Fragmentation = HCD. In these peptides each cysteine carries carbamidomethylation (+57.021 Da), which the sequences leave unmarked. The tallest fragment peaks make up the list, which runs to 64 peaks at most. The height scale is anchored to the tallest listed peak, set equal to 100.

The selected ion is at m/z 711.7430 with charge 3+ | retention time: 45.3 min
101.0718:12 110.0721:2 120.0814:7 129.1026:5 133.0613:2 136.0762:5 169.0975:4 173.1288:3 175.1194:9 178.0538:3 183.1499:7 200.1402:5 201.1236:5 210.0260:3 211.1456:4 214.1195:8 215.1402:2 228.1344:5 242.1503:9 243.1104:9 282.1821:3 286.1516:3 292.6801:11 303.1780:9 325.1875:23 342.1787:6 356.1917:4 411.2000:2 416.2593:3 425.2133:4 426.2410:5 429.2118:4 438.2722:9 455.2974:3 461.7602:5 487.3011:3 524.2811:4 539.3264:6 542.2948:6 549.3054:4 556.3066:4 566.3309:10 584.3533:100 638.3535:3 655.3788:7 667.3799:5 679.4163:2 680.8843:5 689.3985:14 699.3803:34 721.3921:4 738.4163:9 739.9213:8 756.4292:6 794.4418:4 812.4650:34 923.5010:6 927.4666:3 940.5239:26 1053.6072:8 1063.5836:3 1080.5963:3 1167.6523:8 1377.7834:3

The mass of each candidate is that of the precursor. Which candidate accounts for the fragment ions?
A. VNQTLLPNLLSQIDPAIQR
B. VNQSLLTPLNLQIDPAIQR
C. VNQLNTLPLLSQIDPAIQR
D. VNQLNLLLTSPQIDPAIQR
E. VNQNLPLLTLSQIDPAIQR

Candidate B: VNQSLLTPLNLQIDPAIQR.

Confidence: 0.99
Peak assignments: 175.1194 [y1], 303.1780 [y2], 416.2593 [y3], 487.3011 [y4], 584.3533 [y5], 292.6801 [y5^2], 699.3803 [y6], 812.4650 [y7], 940.5239 [y8], 1053.6072 [y9], 1167.6523 [y10], 1377.7834 [y12], 689.3985 [y12^2], 739.9213 [y13^2], 214.1195 [b2], 342.1787 [b3], 429.2118 [b4], 542.2948 [b5], 655.3788 [b6], 756.4292 [b7], 286.1516 [y2-17], 923.5010 [y8-17], 461.7602 [y8-18^2], 680.8843 [y12-17^2], 411.2000 [b4-18], 524.2811 [b5-18], 638.3535 [b6-17], 738.4163 [b7-18], 1063.5836 [b10-17], 169.0975 [internal PA], 173.1288 [internal SL-28], 183.1499 [internal PL-28], 200.1402 [internal LN-28], 201.1236 [internal SL], 211.1456 [internal PL], 215.1402 [internal LT], 228.1344 [internal LN], 242.1503 [internal LQ], 243.1104 [internal NQ], 282.1821 [internal PAI], 325.1875 [internal PLN], 356.1917 [internal NLQ], 438.2722 [internal PLNL], 566.3309 [internal PLNLQ], 679.4163 [internal PLNLQI], 101.0718 [imm. Q]